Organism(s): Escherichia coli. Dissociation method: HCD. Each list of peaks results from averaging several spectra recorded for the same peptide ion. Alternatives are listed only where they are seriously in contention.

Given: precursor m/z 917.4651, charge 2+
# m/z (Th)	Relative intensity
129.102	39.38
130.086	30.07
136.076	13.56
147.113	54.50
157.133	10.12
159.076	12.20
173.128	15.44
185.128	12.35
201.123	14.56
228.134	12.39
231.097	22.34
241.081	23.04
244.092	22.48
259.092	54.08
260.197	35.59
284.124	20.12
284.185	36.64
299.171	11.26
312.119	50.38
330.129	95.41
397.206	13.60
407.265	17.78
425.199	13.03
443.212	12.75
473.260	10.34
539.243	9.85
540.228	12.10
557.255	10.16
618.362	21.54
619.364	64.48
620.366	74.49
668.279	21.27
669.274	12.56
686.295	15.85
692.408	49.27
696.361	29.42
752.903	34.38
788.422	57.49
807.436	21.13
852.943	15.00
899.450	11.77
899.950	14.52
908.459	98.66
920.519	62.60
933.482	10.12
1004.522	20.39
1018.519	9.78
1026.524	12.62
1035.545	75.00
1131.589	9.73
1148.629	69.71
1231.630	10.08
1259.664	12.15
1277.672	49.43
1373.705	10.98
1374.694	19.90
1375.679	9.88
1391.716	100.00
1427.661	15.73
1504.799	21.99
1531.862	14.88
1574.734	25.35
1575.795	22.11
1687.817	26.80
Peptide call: EEALNELDLDREFLK, probability 99%
Modified residues: none
Formula: C80H128N20O29
Calculated mass: 1832.9156 Da
Matched intensity: 76%
Cleavages seen: 13 of 14
Protein's organism: Escherichia coli
Order not fixed by the main ion series: R11-E12
Matched peaks: y1-H2O (129.102); y1-NH3 (130.086); y1 (147.113); AL-CO internal (157.133); AL internal (185.128); LN internal (228.134); a2 (231.097); b2-H2O (241.081); NE internal (244.092); b2 (259.092); y2 (260.197); ALN internal (299.171); b3-H2O (312.119); b3 (330.129); y3 (407.265); b4-H2O (425.199); b4 (443.212); b5-H2O (539.243); b5-NH3 (540.228); b5 (557.255); b6-NH3 (669.274); b6 (686.295); y5 (692.408); y11++ (696.361); y12++ (752.903); y13++ (788.422); y6 (807.436); y14++ (852.943); p-H2O++ (908.459); y7 (920.519); y8-NH3 (1018.519); y8 (1035.545); y9 (1148.629); y10-H2O (1259.664); y10 (1277.672); y11-H2O (1373.705); y11-NH3 (1374.694); y11-NH3 isotope (1375.679); y11 (1391.716); b12 (1427.661); y12 (1504.799); b13 (1574.734); b14 (1687.817)